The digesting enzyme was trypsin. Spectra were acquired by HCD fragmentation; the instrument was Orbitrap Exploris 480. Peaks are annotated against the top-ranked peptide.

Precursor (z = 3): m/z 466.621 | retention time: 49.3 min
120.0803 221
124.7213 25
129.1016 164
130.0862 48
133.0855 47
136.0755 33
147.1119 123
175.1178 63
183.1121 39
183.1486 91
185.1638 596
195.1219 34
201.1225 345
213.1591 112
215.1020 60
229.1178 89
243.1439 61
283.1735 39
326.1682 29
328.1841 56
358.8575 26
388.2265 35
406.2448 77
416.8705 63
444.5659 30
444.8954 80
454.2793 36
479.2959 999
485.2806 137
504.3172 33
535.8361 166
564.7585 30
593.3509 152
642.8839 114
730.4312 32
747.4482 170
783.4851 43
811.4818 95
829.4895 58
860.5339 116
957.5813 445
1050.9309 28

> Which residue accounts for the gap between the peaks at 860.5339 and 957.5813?
gap=97.0474; residue=proline (P); residue mass=97.0528

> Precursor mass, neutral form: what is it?
It comes to 1396.841 Da, via (m/z − 1.00728) × 3.

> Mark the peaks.
| m/z | ion |
|---|---|
| 147.1119 | y1 +K |
| 504.3172 | y4 +PFL |
| 747.4482 | y6 +SR |
| 860.5339 | y7 +L |
| 957.5813 | y8 +P |
| 479.2959 | y8 2+ |
| 535.8361 | y9 2+ +L |
| 593.3509 | y10 2+ +D |
| 642.8839 | y11 2+ +V |
| 213.1591 | b2 +LV |
| 328.1841 | b3 +D |
| 129.1016 | y1-H2O |
| 130.0862 | y1-NH3 |
| 730.4312 | y6-NH3 |
| 185.1638 | a2 |
| 183.1121 | int. LS-H2O |
| 201.1225 | int. LS |
| 215.1020 | int. VD |
| 229.1178 | int. DL |
| 326.1682 | int. DLP |
| 120.0803 | F immonium |

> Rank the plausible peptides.
#1 LVDLPLSRPFLK (0.99)

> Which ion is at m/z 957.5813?
The m/z 957.5813 peak is y8, meaning the last 8 residues (PLSRPFLK), charge 1+.